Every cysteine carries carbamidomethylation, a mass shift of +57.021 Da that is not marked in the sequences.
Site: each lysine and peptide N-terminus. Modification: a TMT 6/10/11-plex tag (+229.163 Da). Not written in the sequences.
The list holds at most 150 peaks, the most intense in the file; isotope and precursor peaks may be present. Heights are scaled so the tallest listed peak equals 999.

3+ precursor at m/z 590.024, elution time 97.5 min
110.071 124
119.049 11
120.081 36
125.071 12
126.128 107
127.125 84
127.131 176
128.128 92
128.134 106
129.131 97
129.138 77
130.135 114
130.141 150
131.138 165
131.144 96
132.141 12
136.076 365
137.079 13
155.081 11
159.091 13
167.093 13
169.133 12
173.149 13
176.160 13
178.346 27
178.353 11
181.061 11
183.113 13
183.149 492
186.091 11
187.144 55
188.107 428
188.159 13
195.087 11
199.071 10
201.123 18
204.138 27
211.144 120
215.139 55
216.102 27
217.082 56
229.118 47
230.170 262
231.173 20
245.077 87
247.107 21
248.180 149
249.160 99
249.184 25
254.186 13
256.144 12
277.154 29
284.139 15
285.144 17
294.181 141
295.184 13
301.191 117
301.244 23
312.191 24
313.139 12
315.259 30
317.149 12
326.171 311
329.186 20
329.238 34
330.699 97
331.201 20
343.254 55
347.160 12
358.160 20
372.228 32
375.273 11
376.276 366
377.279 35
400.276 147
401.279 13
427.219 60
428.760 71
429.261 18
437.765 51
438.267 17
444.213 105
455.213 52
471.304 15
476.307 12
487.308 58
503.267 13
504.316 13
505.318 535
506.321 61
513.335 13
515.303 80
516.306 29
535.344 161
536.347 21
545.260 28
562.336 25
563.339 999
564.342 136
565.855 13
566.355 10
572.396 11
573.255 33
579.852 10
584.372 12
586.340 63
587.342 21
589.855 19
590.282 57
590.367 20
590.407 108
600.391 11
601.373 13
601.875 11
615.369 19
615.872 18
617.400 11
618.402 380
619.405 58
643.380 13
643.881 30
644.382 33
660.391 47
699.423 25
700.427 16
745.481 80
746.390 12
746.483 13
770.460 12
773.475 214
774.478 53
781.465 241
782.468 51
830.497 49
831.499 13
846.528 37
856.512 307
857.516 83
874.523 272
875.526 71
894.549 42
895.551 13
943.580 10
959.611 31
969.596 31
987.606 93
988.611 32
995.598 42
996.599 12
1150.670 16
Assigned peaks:
y1 376.276
y2 505.318
y3 618.402
y4 781.465
y5 894.549
y6 995.598
b1 343.254
b2 400.276
b3 563.339
b4 660.391
b5 773.475
b6 874.523
b7 987.606
b8 1150.670
y2-H2O 487.308
y3-H2O 600.391
y3-NH3 601.373
y3-NH3++ 301.191
b6-H2O 856.512
b7-H2O 969.596
a1 315.259
a3 535.344
a5 745.481
a6 846.528
a7 959.611
int(PI-CO) 183.149
int(IT-CO) 187.144
int(PI) 211.144
int(IT) 215.139
int(LY-CO) 249.160
int(LY) 277.154
int(PIT-H2O) 294.181
int(PIT) 312.191
immonium Y 136.076
whole tag 230.170
reporter ion 126.128
reporter ion 127.125
reporter ion 127.131
reporter ion 128.128
reporter ion 128.134
reporter ion 129.131
reporter ion 129.138
reporter ion 130.135
reporter ion 130.141
reporter ion 131.138
reporter ion 131.144
reporter ion M+1 132.141
immonium Y M+1 137.079
whole tag M+1 231.173
int(PIT-H2O) M+1 295.184
y1 M+1 377.279
b2 M+1 401.279
y2 M+1 506.321
a3 M+1 536.347
b3 M+1 564.342
y3 M+1 619.405
a5 M+1 746.483
b5 M+1 774.478
y4 M+1 782.468
b6-H2O M+1 857.516
b6 M+1 875.526
y5 M+1 895.551
b7 M+1 988.611
y6 M+1 996.599
Proposed peptides:
1) IGYPITLYLEK - 50%
2) LGYPITLYLEK - 50%
I/L variants: identical fragment masses.
Precursor neutral mass: 1767.050 Da

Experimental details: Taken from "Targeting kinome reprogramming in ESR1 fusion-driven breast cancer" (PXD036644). The study's record names Homo sapiens and Mus musculus. The sample: material: patient-derived xenograft tumor; clinical group: ER-positive breast cancer; fraction: 05. Proteins were cut into peptides with trypsin. Spectra from LTQ Orbitrap, fragmentation method HCD.